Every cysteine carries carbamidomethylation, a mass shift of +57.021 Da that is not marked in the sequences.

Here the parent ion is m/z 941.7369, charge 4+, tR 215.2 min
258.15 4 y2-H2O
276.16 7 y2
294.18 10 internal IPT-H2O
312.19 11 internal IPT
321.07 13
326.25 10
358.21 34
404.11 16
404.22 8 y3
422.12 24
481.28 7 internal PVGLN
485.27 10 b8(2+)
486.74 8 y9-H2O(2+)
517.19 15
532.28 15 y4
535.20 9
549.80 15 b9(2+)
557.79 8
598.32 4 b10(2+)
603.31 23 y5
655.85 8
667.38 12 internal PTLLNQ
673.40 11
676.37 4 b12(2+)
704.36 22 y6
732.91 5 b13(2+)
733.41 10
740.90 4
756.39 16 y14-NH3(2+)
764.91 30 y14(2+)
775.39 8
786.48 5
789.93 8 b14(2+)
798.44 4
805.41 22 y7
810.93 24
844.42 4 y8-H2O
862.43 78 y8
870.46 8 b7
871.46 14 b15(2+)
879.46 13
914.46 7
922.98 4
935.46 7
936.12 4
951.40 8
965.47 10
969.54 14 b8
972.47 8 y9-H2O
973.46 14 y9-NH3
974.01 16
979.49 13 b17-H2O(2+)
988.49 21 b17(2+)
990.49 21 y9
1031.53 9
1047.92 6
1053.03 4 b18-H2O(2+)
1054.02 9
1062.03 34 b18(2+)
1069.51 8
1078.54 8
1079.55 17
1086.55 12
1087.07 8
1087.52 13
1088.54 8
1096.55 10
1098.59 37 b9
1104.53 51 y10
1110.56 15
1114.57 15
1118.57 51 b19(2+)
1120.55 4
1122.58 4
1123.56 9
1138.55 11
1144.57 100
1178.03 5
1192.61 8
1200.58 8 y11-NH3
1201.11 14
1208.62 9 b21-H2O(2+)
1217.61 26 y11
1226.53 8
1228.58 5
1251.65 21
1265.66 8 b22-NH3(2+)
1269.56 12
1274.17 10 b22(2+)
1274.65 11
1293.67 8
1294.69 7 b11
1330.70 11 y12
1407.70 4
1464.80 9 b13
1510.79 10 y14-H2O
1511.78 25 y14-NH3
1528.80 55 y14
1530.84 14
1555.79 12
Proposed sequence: KLHMVNFVEPVGLNYSM[Oxidation]FIPTLLNQGTTAQQEK - confident
Elemental formula: C169H267N43O50S2
Mass error: +1.9 ppm
Bond coverage: 23 of 32
Protein match: Peroxisomal acyl-coenzyme A oxidase 1 (Acox1, Q9R0H0)
Residues: 90-122
Organism: Mus musculus
Neutral mass: 3762.918 Da
Stretches of unproven order: K1-F7, S16-M17, P20-T21, E32-K33

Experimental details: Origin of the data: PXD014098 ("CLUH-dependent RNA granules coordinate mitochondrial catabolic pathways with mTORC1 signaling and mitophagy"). The biological source of the sample is Mus musculus. Recorded for this sample: material: primary hepatocytes; genotype: liver-specific Cluh knockout. Proteins were proteolysed with trypsin. Data were collected with HCD fragmentation on Q Exactive.